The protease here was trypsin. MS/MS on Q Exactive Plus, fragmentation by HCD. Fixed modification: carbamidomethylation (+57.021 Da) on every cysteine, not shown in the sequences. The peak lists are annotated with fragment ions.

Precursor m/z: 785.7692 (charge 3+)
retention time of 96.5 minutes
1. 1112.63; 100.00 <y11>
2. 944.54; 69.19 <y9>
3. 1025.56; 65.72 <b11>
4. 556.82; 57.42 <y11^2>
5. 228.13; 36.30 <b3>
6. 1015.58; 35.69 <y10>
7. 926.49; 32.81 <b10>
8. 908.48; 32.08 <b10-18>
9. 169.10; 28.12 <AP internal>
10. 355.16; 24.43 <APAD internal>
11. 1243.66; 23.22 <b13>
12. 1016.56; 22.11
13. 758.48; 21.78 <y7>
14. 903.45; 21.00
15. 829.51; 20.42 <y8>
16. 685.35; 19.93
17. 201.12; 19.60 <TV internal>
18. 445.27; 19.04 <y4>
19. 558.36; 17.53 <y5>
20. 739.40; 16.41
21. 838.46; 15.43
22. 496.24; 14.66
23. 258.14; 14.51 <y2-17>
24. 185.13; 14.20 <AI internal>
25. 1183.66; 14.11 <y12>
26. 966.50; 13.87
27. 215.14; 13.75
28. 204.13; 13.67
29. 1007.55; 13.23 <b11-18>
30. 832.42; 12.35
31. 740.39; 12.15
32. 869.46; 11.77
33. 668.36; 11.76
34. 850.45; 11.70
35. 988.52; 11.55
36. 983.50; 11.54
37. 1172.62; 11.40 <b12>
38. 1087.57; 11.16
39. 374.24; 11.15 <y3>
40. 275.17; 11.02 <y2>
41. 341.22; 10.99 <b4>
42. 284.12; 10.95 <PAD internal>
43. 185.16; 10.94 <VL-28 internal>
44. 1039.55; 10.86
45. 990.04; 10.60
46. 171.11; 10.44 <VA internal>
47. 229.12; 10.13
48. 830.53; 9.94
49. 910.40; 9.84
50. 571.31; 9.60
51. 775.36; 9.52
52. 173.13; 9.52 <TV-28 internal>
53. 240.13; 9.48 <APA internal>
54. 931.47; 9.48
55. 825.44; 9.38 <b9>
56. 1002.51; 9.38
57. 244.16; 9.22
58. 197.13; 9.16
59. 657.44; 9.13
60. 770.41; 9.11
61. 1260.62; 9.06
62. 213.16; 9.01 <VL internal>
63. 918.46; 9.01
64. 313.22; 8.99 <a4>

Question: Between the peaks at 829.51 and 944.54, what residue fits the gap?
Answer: Subtraction gives 115.03, which matches the residue mass of aspartate (D) (115.03).

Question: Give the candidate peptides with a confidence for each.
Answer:
1. GVAIKPSGDTVFAPADATVLAVQK | secure